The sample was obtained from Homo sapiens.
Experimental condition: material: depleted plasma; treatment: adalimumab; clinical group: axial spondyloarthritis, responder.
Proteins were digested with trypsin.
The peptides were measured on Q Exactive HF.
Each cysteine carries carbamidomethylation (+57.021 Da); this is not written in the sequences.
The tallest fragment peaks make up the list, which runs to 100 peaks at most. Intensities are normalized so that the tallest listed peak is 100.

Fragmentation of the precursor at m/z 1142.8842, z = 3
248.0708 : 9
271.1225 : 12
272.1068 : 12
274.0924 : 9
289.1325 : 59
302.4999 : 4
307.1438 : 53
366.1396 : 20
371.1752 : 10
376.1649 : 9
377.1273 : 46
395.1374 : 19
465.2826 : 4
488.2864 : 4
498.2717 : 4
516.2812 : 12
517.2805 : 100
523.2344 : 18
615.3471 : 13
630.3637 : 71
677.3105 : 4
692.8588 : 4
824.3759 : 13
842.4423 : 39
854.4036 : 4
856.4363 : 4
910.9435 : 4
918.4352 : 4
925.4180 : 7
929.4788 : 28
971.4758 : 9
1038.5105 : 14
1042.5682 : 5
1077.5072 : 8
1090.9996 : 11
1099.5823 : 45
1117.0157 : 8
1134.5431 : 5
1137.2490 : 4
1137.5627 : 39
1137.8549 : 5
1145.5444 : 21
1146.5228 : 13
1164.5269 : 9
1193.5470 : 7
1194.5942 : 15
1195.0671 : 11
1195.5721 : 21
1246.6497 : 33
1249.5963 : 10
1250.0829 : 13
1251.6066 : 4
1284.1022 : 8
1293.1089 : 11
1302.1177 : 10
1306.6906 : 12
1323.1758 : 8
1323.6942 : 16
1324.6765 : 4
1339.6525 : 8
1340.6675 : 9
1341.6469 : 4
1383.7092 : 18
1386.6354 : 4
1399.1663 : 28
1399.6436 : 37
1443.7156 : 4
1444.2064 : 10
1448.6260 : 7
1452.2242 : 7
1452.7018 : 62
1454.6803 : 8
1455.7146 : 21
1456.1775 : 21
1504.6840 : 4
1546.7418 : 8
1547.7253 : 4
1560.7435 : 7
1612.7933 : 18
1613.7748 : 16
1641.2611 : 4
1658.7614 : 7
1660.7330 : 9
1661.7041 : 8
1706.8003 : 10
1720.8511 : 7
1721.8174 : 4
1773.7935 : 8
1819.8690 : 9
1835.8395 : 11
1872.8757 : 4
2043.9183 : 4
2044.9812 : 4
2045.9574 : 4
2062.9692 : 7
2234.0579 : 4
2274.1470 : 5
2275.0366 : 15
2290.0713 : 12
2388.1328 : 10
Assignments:
| m/z | ion |
|---|---|
| 307.1438 | y2+ |
| 517.2805 | y4+ |
| 630.3637 | y5+ |
| 842.4423 | y7+ |
| 929.4788 | y8+ |
| 1042.5682 | y9+ |
| 1099.5823 | y10+ |
| 1246.6497 | y11+ |
| 1383.7092 | y12+ |
| 1546.7418 | y13+ |
| 1706.8003 | y14+ |
| 1835.8395 | y15+ |
| 918.4352 | y15++ |
| 1117.0157 | y19++ |
| 2290.0713 | y20+ |
| 1145.5444 | y20++ |
| 1195.0671 | y21++ |
| 1251.6066 | y22++ |
| 1302.1177 | y23++ |
| 1452.7018 | y26++ |
| 395.1374 | b3+ |
| 523.2344 | b4+ |
| 677.3105 | b6+ |
| 824.3759 | b7+ |
| 925.4180 | b8+ |
| 1038.5105 | b9+ |
| 1137.5627 | b10+ |
| 1194.5942 | b11+ |
| 1720.8511 | b16+ |
| 2043.9183 | b18+ |
| 1090.9996 | b19++ |
| 1164.5269 | b20++ |
| 1249.5963 | b22++ |
| 1293.1089 | b23++ |
| 1341.6469 | b24++ |
| 1399.1663 | b25++ |
| 1560.7435 | b28++ |
| 289.1325 | y2-H2O+ |
| 1443.7156 | y26-H2O++ |
| 1444.2064 | y26-NH3++ |
| 377.1273 | b3-H2O+ |
| 1284.1022 | b23-H2O++ |
| 248.0708 | internal SC |
| 371.1752 | internal PIC |
| 376.1649 | internal SCK |
| 516.2812 | internal PGFTI |
| 615.3471 | internal PGFTIV |
| 1195.5721 | y21++ M+1 |
Candidates:
* FSCKPGFTIVGPNSVQ(+0.98)CYHFGLSPDLPICK | 95%
Mods: deamidation on Q16
Elemental formula: C155H232N38O44S3
Theoretical neutral mass: 3425.6247 Da
Explained intensity: 68%
Residues whose order the peaks leave open: F1-C3, P5-G6, P12-V15, P27-I28, C29-K30